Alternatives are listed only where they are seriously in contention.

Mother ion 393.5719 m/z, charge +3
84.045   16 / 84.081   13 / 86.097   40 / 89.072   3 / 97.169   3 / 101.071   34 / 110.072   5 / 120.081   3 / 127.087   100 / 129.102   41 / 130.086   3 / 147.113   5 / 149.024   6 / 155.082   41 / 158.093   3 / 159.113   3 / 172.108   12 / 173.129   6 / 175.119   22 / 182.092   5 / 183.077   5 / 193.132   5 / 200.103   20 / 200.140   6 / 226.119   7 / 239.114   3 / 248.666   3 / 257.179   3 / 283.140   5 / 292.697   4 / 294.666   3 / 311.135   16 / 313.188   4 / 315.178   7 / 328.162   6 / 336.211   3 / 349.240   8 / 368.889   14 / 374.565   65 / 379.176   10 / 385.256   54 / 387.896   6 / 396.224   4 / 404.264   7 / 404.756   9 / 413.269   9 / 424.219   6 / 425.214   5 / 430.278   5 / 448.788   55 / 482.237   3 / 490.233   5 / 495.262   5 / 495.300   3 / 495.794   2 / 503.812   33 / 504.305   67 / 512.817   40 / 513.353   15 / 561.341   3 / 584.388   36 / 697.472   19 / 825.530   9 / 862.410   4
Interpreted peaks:
175.119,y1+
385.256,y3+
193.132,y3++
513.353,y4+
257.179,y4++
584.388,y5+
292.697,y5++
697.472,y6+
349.240,y6++
825.530,y7+
413.269,y7++
448.788,y8++
512.817,y9++
561.341,y10++
374.565,y10+++
155.082,b2+
283.140,b3+
482.237,b5+
158.093,y1-NH3+
248.666,y4-NH3++
404.756,y7-NH3++
504.305,y9-NH3++
127.087,a2+
387.896,prec-NH3+++
172.108,int(QA-CO)
200.103,int(QA)
200.140,int(AK)
226.119,int(PQ)
313.188,int(AQI)
328.162,int(QAQ)
425.214,int(PQAQ)
84.045,imm Q-NH3
84.081,imm K-NH3
86.097,imm L/I
101.071,imm Q
Peptide call: GPQAQIAKPIR, very high, 99%
PTMs: none | Calculated monoisotopic mass: 1177.6931 Da | Protein match: Kinesin heavy chain (Khc, P17210) | Location: 937-947 | Measured neutral mass: 1177.694 Da

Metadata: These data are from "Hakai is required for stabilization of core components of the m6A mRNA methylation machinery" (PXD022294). Sampled organism(s): Drosophila melanogaster. Experimental condition: strain: S2R+; material: cells; genotype: control knockdown (lacZ dsRNA). Digest: trypsin. The instrument was Q Exactive Plus, and the fragmentation method was HCD.